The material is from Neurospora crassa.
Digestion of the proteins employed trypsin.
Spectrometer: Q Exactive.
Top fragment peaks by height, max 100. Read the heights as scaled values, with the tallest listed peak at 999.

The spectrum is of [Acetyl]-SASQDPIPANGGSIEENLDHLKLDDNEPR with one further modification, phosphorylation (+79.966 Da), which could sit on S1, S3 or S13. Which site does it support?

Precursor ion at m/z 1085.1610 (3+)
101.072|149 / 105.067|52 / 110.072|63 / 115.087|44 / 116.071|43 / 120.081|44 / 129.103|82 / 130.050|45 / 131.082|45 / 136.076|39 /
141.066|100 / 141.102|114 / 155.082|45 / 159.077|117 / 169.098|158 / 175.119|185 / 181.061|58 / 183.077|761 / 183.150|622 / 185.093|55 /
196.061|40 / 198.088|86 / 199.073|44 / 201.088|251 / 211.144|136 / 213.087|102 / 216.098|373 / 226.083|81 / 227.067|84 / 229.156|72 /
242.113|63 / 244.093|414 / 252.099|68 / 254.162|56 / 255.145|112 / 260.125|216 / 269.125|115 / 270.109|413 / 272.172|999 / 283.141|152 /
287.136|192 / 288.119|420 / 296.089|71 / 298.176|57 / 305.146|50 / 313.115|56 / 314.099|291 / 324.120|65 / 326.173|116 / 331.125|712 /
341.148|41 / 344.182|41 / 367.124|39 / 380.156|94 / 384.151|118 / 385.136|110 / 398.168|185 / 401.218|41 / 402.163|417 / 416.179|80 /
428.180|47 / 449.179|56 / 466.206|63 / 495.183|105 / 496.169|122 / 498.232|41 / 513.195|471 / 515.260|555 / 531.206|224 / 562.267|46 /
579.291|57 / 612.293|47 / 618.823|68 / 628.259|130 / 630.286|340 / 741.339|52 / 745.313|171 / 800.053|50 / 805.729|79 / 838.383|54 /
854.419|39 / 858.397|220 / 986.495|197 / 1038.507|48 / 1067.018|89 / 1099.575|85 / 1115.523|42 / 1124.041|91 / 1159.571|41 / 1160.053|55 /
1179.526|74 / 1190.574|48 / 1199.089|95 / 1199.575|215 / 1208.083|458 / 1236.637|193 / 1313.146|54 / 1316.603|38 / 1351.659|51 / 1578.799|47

The modification is placed on S13, which gives [Acetyl]-SASQDPIPANGGS[Phospho]IEENLDHLKLDDNEPR. The ion evidence from b3 at 288.119, b5 at 531.206 and b6 at 628.259 matches a modified S13 and not a modification on S3. Agreement with b2 at 201.088, b3 at 288.119 and b5 at 531.206 is found for S13 but not for S1.

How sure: 0.99
Fragment annotation: Imm-Q (101.072); Imm-H (110.072); b1 (130.050); int. AS-CO (131.082); int. AS-H2O (141.066); int. PA-CO (141.102); int. AS (159.077); int. PA (169.098); y1 (175.119); b2-H2O (183.077); int. PI-CO (183.150); int. DP-CO (185.093); int. SQ-H2O (198.088); b2 (201.088); int. PI (211.144); int. DP (213.087); int. SQ (216.098); int. QD (244.093); y2-H2O (254.162); y2-NH3 (255.145); a3 (260.125); int. ASQ-H2O (269.125); b3-H2O (270.109); y2 (272.172); int. PAN (283.141); int. ASQ (287.136); b3 (288.119); int. SQD-H2O (313.115); int. DPI (326.173); int. SQD (331.125); int. QDP (341.148); b4-H2O (398.168); y3 (401.218); int. ASQD (402.163); b4 (416.179); int. SQDP (428.180); y4-NH3 (498.232); b5-H2O (513.195); y4 (515.260); b5 (531.206); y10^2 (618.823); b6 (628.259); y5 (630.286); b7 (741.339); y6 (745.313); y14^2 (854.419); y7 (858.397); y8 (986.495); y18-H3PO4^2 (1038.507); y19-H3PO4^2 (1067.018); y9 (1099.575); y20-H3PO4^2 (1124.041); y21-H3PO4^2 (1159.571); y22-H3PO4^2 (1208.083); y10 (1236.637); y24-H3PO4^2 (1313.146); y11 (1351.659); y13 (1578.799)